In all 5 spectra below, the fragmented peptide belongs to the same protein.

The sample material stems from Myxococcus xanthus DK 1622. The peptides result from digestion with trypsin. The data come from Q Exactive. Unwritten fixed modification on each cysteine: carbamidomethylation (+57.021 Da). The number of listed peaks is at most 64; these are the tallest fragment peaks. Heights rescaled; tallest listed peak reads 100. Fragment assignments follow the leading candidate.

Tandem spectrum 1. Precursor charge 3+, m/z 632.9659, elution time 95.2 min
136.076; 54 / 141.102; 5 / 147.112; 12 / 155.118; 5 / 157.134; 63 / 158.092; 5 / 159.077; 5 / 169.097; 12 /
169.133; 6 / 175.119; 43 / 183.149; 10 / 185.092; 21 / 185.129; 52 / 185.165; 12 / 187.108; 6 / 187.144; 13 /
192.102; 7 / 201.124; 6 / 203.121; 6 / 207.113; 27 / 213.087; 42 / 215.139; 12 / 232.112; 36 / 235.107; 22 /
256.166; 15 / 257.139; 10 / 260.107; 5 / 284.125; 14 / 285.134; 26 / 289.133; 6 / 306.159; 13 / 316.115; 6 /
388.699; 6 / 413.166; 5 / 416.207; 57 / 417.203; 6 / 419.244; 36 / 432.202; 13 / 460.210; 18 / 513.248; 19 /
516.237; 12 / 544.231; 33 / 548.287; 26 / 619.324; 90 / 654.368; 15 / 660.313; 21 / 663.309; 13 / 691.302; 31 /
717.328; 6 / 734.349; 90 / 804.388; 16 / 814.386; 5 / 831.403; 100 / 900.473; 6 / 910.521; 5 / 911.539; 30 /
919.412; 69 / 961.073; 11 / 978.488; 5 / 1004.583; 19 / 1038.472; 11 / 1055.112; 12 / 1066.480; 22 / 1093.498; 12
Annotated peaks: 175.119 (y_1); 306.159 (y_2); 419.244 (y_3); 548.287 (y_4); 619.324 (y_5); 734.349 (y_6); 831.403 (y_7); 416.207 (y_7++); 1093.498 (y_9); 260.107 (b_2); 544.231 (b_4); 691.302 (b_5); 804.388 (b_6); 919.412 (b_7); 460.210 (b_7++); 1066.480 (b_8); 158.092 (y_1-NH3); 289.133 (y_2-NH3); 717.328 (y_6-NH3); 232.112 (a_2); 516.237 (a_4); 663.309 (a_5); 185.092 (internal-PD-CO); 213.087 (internal-PD); 257.139 (internal-FH-CO); 284.125 (internal-PDA); 285.134 (internal-FH); 316.115 (internal-DAE); 413.166 (internal-PDAE); 432.202 (internal-FHF); 513.248 (internal-HFID)
Ranked matches:
#1 CVFHFIDFPDAELMR (prob. 0.99)

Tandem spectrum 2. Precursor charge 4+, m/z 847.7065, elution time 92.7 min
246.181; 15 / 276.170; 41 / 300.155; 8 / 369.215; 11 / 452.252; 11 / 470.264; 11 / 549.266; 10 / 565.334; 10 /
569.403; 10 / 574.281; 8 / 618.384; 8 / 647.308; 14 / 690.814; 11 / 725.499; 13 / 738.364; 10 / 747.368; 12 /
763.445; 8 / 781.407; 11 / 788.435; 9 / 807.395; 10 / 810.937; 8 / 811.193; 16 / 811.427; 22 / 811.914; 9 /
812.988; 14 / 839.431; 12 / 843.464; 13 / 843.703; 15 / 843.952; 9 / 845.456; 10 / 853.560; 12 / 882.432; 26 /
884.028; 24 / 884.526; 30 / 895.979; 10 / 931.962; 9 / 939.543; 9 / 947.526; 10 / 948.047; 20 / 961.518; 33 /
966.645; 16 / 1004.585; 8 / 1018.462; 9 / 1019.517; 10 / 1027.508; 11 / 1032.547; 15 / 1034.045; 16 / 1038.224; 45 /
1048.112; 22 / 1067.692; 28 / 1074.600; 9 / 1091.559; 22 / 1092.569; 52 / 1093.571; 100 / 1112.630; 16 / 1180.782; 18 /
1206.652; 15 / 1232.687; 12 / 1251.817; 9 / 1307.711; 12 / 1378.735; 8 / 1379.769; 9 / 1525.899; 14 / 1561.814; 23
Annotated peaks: 246.181 (y_2); 569.403 (y_5); 725.499 (y_6); 853.560 (y_7); 966.645 (y_8); 1067.692 (y_9); 1180.782 (y_10); 1251.817 (y_11); 1525.899 (y_13); 763.445 (y_13++); 812.988 (y_14++); 884.028 (y_16++); 948.047 (y_17++); 1004.585 (y_18++); 1048.112 (y_19++); 1112.630 (y_20++); 1038.224 (y_28+++); 810.937 (y_29++++); 276.170 (b_2); 549.266 (b_5); 1027.508 (b_9); 647.308 (b_11++); 690.814 (b_12++); 747.368 (b_13++); 882.432 (b_16++); 931.962 (b_17++); 939.543 (y_17-NH3++); 574.281 (b_10-NH3++); 738.364 (b_13-H2O++); 843.464 (precursor-NH3++++); 811.193 (y_29++++ isotope); 884.526 (y_16++ isotope)
Ranked matches:
#1 FKGTDTYLTHESLQAAVNCALTLQRPLLVK (prob. 0.99)

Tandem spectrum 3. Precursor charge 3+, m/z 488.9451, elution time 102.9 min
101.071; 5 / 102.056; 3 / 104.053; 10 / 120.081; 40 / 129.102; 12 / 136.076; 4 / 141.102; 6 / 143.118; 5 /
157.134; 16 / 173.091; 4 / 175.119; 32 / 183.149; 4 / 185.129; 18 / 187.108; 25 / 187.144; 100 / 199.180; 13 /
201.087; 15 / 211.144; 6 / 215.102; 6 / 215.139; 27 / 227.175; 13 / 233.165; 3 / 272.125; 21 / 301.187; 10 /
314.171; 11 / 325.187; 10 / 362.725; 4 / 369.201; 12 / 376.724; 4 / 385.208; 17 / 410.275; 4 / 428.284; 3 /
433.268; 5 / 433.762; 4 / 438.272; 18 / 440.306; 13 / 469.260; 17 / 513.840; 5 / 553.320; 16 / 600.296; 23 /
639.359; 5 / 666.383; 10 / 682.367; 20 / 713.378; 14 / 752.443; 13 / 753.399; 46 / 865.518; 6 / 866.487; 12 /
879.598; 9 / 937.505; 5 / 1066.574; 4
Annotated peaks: 175.119 (y_1); 369.201 (y_3); 553.320 (y_5); 682.367 (y_6); 753.399 (y_7); 866.487 (y_8); 937.505 (y_9); 469.260 (y_9++); 1066.574 (y_10); 215.139 (b_2); 187.144 (a_2); 157.134 (internal-LA-CO); 173.091 (internal-AE-CO); 185.129 (internal-LA); 199.180 (internal-LL-CO); 201.087 (internal-AE); 227.175 (internal-LL); 272.125 (internal-AEA); 314.171 (internal-LAE); 385.208 (internal-LAEA); 102.056 (Imm-E)
Ranked matches:
#1 TLLAEAIAEALGHR (prob. 0.99)

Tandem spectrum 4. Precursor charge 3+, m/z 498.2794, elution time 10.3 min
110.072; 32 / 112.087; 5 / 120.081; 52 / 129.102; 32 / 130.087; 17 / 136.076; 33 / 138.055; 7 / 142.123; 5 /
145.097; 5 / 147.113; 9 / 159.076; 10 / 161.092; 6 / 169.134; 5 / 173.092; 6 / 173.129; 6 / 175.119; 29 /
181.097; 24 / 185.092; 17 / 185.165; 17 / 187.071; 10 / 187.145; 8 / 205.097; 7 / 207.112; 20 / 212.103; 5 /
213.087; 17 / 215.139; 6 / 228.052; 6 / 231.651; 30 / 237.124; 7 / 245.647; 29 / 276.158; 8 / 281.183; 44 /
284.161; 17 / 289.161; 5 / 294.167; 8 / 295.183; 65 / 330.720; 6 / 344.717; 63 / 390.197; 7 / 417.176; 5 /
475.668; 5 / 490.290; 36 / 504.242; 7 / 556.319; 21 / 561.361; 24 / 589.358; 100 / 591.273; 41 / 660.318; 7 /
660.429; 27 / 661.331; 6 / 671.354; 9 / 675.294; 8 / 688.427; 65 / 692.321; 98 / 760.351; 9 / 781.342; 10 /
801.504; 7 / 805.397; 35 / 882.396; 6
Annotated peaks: 147.113 (y_1); 276.158 (y_2); 390.197 (y_3); 504.242 (y_4); 591.273 (y_5); 692.321 (y_6); 805.397 (y_7); 294.167 (b_2); 490.290 (b_4); 245.647 (b_4++); 589.358 (b_5); 295.183 (b_5++); 688.427 (b_6); 344.717 (b_6++); 801.504 (b_7); 129.102 (y_1-H2O); 130.087 (y_1-NH3); 675.294 (y_6-NH3); 561.361 (a_5); 660.429 (a_6); 187.145 (internal-IT-CO); 215.139 (internal-IT); 417.176 (internal-TSNN); 110.072 (Imm-H); 112.087 (Imm-R-NH3)
Ranked matches:
#1 HRPVVVITSNNEK (prob. 0.99)

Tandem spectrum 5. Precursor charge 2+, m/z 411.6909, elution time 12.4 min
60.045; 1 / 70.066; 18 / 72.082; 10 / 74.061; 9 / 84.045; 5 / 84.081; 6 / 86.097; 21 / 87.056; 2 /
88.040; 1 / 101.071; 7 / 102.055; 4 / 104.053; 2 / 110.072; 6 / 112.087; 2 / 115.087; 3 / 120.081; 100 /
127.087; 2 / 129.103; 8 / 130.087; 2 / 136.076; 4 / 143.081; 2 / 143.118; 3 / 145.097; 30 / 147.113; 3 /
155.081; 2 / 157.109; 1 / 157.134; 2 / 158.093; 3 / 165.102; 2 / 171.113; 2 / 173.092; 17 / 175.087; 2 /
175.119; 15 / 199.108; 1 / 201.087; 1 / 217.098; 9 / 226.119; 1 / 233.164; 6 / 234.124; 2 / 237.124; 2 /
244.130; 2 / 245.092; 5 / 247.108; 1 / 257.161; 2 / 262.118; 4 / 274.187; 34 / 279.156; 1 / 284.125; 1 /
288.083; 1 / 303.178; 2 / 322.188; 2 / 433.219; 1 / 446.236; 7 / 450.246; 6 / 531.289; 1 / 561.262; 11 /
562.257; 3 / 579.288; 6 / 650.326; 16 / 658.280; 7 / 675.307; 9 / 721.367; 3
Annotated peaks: 175.119 (y_1); 274.187 (y_2); 446.236 (y_4); 561.262 (y_5); 675.307 (y_6); 262.118 (b_2); 157.109 (y_1-H2O); 158.093 (y_1-NH3); 257.161 (y_2-NH3); 658.280 (y_6-NH3); 245.092 (b_2-NH3); 234.124 (a_2); 288.083 (internal-DGD); 72.082 (Imm-V); 87.056 (Imm-N); 88.040 (Imm-D); 112.087 (Imm-R-NH3); 120.081 (Imm-F)
Ranked matches:
#1 FNDGDVR (prob. 0.99)

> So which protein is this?
ATPase, AAA family (MXAN_7356, Q1CVV9).

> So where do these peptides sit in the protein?
FKGTDTYLTHESLQAAVNCALTLQRPLLVK (16-45), TLLAEAIAEALGHR (53-66), FNDGDVR (96-102), HRPVVVITSNNEK (163-175), CVFHFIDFPDAELMR (185-199).

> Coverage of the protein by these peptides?
covered=79; length=288 residues; coverage=27%